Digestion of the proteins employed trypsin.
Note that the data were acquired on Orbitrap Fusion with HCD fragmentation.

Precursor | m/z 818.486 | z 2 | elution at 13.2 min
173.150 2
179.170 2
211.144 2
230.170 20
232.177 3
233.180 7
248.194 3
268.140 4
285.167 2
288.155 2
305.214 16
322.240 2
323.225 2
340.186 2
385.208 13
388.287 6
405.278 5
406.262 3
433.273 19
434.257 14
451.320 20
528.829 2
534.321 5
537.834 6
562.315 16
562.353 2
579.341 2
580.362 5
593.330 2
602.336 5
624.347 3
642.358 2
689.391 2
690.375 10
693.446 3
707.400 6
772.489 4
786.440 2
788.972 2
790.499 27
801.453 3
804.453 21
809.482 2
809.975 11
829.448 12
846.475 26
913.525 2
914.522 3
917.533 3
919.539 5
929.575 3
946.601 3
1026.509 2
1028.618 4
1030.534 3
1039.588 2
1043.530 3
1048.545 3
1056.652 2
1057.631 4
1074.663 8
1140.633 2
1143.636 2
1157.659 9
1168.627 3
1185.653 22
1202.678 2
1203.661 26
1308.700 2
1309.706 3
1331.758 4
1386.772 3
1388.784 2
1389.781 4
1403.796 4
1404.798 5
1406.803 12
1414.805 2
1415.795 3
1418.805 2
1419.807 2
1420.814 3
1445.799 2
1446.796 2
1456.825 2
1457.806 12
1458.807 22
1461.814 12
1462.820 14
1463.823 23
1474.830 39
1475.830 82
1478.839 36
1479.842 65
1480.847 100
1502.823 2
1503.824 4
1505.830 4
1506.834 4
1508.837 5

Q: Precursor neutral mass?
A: First m/z − 1.00728, then × 2: 1634.957 Da.

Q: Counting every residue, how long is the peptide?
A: 8 residues.

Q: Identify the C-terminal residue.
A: The residue is lysine (K).

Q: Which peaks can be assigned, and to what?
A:
* 451.32 = y1
* 580.36 = y2
* 693.45 = y3
* 790.50 = y4
* 946.60 = y5
* 1074.66 = y6
* 537.83 = y6++
* 433.27 = b1
* 562.32 = b2
* 690.38 = b3
* 846.48 = b4
* 1185.65 = b7
* 593.33 = b7++
* 562.35 = y2-H2O
* 772.49 = y4-H2O
* 929.58 = y5-NH3
* 1056.65 = y6-H2O
* 1057.63 = y6-NH3
* 528.83 = y6-H2O++
* 829.45 = b4-NH3
* 1039.59 = b6-NH3
* 1168.63 = b7-NH3
* 405.28 = a1
* 534.32 = a2
* 1157.66 = a7
* 809.48 = parent-H2O++
* 809.98 = parent-NH3++
* 340.19 = int(PLE)
* 305.21 = whole tag

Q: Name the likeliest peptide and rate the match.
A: {"[+304.2071]-QEQRPLEK[+304.2071]": "99%"}

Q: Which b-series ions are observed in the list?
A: b1, b2, b3, b4 and b7.

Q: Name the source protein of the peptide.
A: non-specific serine/threonine protein kinase (Tnik, A0A0G2K490), residues 508 to 515.

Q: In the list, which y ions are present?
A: y1, y2, y3, y4, y5 and y6.

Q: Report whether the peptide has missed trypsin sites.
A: Missed sites: 0.